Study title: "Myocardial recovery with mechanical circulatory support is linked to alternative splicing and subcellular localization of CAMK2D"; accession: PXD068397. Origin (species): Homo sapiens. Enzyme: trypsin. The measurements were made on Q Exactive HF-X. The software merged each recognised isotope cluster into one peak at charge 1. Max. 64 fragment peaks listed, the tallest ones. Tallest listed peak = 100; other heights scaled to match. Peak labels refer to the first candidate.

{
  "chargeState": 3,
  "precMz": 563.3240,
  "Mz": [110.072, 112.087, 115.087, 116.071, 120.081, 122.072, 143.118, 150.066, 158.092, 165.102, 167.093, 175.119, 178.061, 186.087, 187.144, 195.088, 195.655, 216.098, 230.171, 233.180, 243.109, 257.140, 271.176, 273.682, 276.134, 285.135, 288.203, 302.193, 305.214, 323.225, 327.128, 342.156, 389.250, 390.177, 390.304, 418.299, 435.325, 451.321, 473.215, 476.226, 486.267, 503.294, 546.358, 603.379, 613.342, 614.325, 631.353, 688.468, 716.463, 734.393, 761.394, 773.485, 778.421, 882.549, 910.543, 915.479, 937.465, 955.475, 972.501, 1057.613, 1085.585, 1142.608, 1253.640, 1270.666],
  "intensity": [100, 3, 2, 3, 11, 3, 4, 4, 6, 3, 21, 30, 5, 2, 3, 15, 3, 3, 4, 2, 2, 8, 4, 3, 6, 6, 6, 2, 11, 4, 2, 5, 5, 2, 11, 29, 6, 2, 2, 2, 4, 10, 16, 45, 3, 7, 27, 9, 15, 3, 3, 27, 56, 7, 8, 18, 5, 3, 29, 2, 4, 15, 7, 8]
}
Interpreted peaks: 175.119 is y1 | 288.203 is y2 | 389.250 is y3 | 503.294 is y4 | 631.353 is y5 | 778.421 is y6 | 915.479 is y7 | 972.501 is y8 | 1085.585 is y9 | 1142.608 is y10 | 1270.666 is y11 | 418.299 is b1 | 546.358 is b2 | 603.379 is b3 | 716.463 is b4 | 773.485 is b5 | 910.543 is b6 | 1057.613 is b7 | 158.092 is y1-NH3 | 271.176 is y2-NH3 | 486.267 is y4-NH3 | 613.342 is y5-H2O | 614.325 is y5-NH3 | 761.394 is y6-NH3 | 955.475 is y8-NH3 | 1253.640 is y11-NH3 | 390.304 is a1 | 688.468 is a4 | 882.549 is a6 | 167.093 is int(GH-CO) | 186.087 is int(QG) | 195.088 is int(GH) | 216.098 is int(NT) | 243.109 is int(QN) | 257.140 is int(HF-CO) | 276.134 is int(FQ) | 285.135 is int(HF) | 342.156 is int(GHF) | 390.177 is int(FQN) | 110.072 is immonium H | 112.087 is immonium R-NH3 | 120.081 is immonium F | 305.214 is whole tag
Likeliest peptide: [+304.2071]-LQGIGHFQNTIR (confident)
Mods: a TMTpro tag on the N-terminus; Chemical formula: C69[13C]7H123N21[15N]2O20; Precursor mass error: +0.7 ppm; Backbone bonds with an ion: 11 of 11; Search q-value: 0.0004; Source protein: Dystonin (DST, Q03001); Residues: 5170-5181; Protein's organism: Homo sapiens; Observed mass: 1686.950 Da; Order not shown by the fragments: none